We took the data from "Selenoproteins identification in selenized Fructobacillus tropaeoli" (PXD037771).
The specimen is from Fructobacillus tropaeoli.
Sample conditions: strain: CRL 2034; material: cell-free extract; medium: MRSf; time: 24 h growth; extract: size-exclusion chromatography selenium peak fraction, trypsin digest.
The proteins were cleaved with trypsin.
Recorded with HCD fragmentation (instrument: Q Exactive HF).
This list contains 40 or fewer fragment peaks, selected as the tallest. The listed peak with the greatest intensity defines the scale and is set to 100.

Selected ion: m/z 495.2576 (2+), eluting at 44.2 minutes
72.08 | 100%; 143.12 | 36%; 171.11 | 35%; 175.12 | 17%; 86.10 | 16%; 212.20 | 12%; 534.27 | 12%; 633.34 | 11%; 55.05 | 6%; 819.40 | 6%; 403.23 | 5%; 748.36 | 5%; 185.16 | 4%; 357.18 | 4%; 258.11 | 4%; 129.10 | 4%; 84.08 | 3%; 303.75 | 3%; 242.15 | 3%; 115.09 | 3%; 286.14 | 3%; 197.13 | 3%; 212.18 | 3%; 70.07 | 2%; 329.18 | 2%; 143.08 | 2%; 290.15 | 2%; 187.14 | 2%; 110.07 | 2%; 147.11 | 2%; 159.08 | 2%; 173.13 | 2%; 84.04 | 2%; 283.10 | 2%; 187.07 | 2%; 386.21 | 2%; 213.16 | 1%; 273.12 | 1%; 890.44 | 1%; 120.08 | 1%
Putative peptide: VAADVMIDR, confident
Monoisotopic mass: 988.5012 Da; Matched intensity: 83%; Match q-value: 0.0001; Protein: Transporter (FTRO_0060930, A0A3F3H238); Observed mass: 988.501 Da; Order taken from the database: none
Marked peaks: 175.12 [y_1] | 290.15 [y_2] | 403.23 [y_3] | 534.27 [y_4] | 633.34 [y_5] | 748.36 [y_6] | 819.40 [y_7] | 890.44 [y_8] | 171.11 [b_2] | 242.15 [b_3] | 357.18 [b_4] | 273.12 [y_2-17] | 386.21 [y_3-17] | 143.12 [a_2] | 329.18 [a_4] | 115.09 [AA-28 internal] | 143.08 [AA internal] | 159.08 [AD-28 internal] | 187.07 [AD internal] | 258.11 [AAD internal] | 286.14 [ADV internal] | 72.08 [imm(V)] | 86.10 [imm(L/I)]